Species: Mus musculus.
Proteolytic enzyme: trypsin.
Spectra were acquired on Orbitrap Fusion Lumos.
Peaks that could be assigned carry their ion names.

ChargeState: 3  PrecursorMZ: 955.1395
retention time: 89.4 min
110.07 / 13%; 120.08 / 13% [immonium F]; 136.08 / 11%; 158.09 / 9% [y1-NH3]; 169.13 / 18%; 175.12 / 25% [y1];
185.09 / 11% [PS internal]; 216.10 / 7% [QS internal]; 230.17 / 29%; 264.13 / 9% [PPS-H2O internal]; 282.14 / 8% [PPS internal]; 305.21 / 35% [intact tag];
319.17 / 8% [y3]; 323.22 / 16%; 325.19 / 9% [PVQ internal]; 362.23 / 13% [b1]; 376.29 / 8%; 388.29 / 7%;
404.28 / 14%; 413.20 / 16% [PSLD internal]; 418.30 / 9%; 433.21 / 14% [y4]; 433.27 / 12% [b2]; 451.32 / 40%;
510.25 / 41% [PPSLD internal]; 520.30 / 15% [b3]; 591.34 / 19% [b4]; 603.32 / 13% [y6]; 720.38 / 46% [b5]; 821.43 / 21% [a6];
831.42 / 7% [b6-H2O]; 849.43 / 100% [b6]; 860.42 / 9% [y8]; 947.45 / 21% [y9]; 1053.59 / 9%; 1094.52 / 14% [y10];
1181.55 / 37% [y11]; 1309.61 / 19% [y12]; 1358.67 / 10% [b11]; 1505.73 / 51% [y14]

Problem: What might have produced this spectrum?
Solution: {"[+304.2071]-GASAEEPPSLDPVQSFSQEAVNSGR": "99%"}

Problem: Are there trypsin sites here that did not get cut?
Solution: None present.